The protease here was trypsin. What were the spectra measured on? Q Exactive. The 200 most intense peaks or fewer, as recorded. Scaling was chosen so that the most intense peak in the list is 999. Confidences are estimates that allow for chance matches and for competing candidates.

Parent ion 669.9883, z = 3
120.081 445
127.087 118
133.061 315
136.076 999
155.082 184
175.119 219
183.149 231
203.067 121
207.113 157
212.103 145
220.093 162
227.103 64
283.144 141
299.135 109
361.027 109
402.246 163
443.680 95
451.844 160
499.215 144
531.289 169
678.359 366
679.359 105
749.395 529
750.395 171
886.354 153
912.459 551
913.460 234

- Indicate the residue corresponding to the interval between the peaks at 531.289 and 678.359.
  Observed 147.070, residue mass 147.068, matched to phenylalanine (F).

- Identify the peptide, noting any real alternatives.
  #1 PNSAEESNGPIYAFENLR [0.99]

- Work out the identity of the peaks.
  y1 +R 175.12
y3 +NL 402.25
y4 +E 531.29
y5 +F 678.36
y6 +A 749.40
y7 +Y 912.46
b2 +PN 212.10
b3 +S 299.14
b5 +AE 499.22
b9 886.35
int(GP-CO) 127.09
int(GP) 155.08
F immonium 120.08
Y immonium 136.08
y5 13C 679.36
y6 13C 750.40
y7 13C 913.46